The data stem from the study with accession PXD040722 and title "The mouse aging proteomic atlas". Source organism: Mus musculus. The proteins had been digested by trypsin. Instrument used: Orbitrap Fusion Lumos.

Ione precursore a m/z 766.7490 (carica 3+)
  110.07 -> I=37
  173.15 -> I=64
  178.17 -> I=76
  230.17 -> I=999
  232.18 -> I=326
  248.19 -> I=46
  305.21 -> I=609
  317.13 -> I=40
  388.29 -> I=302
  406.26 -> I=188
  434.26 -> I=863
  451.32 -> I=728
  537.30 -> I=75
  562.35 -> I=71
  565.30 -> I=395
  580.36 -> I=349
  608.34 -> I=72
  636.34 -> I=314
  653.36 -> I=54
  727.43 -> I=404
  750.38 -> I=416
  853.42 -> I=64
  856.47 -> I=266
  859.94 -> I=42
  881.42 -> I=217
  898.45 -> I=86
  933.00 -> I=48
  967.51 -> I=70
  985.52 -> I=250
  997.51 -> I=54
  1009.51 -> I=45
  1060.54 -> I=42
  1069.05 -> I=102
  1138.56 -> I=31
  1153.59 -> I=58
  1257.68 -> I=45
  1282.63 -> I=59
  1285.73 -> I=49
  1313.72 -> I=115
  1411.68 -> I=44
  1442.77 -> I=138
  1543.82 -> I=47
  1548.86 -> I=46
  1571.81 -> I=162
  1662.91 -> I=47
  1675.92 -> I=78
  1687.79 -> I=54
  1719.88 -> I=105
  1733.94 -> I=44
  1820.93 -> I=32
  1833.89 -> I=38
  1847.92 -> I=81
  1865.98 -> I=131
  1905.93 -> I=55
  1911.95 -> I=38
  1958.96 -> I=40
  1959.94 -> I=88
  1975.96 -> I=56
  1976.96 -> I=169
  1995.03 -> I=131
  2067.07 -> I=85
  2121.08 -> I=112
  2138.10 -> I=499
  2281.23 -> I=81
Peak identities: {"451.32": "y1 +K(+304.21)", "580.36": "y2 +E", "727.43": "y3 +F", "856.47": "y4 +E", "985.52": "y5 +E", "1548.86": "y7 +MK(+304.21)", "1662.91": "y8 +N", "1733.94": "y9 +A", "933.00": "y10²⁺ +M", "434.26": "b1 +(+304.21)-E", "565.30": "b2 +M", "636.34": "b3 +A", "750.38": "b4 +N", "881.42": "b5 +M", "1313.72": "b6 +K(+304.21)", "1442.77": "b7 +E", "1571.81": "b8 +E", "859.94": "b9²⁺ +F", "1847.92": "b10 +E", "562.35": "y2-H2O", "967.51": "y5-H2O", "406.26": "a1", "537.30": "a2", "608.34": "a3", "853.42": "a5", "1285.73": "a6", "1543.82": "a8", "317.13": "int. MAN", "305.21": "intact tag"}
Best candidate: (+304.21)-EMANMK(+304.21)EEFEK(+304.21) - 99%
Modifications: a TMTpro tag on the N-terminus, a TMTpro tag on K6 and a TMTpro tag on K11 | Formula: C82[13C]21H167N17[15N]6O30S2 | Precursor error: +1.5 ppm | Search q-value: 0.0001 | Protein: Myosin-1 (Myh1, Q5SX40) | Species: Mus musculus | Order not fixed by the main ion series: none